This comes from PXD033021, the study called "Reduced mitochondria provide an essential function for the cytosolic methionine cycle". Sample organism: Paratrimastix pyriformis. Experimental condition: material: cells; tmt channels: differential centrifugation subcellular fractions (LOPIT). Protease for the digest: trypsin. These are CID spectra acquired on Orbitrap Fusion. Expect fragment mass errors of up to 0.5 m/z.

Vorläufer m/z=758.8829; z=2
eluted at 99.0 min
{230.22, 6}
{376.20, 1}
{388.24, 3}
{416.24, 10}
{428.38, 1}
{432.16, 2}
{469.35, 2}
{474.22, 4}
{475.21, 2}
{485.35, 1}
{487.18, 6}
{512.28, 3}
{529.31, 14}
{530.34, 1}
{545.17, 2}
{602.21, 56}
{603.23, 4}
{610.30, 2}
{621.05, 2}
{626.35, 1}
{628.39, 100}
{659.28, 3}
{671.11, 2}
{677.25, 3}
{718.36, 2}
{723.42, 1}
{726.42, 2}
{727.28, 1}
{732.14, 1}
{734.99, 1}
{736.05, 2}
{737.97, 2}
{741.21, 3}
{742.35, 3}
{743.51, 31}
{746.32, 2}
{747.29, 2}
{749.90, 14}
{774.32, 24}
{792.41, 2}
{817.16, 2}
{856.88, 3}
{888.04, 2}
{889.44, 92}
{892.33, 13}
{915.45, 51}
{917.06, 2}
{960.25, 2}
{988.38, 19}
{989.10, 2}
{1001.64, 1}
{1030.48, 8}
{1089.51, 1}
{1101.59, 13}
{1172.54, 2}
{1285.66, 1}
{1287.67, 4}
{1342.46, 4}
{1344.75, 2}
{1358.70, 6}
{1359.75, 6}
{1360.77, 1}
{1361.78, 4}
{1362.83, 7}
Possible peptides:
  (tmt)-WADGDDVPSLGR | very high
Modified residues: a TMT 6/10/11-plex tag on the N-terminus
Matched intensity: 81%
Bond coverage: 9 of 11
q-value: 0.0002
Source protein: Krr family protein (PAPYR_2613, A0ABQ8UUD5)
Location: 305-316
Organism: Paratrimastix pyriformis
Peak assignments:
y6+ 628.39
b6+ 889.44
b3+ 602.21
y9+ 915.45
y7+ 743.51
b5+ 774.32
b7+ 988.38
y5+ 529.31
p-H2O++ 749.90
y11+ 1101.59
b1+ 416.24
y10+ 1030.48
b2+ 487.18
b11+ 1342.46
b3+ 13C 603.23
y5-NH3+ 512.28
a1+ 388.24
b4+ 659.28
y6-H2O+ 610.30
y7-NH3+ 726.42
y4+ 432.16
y5+ 13C 530.34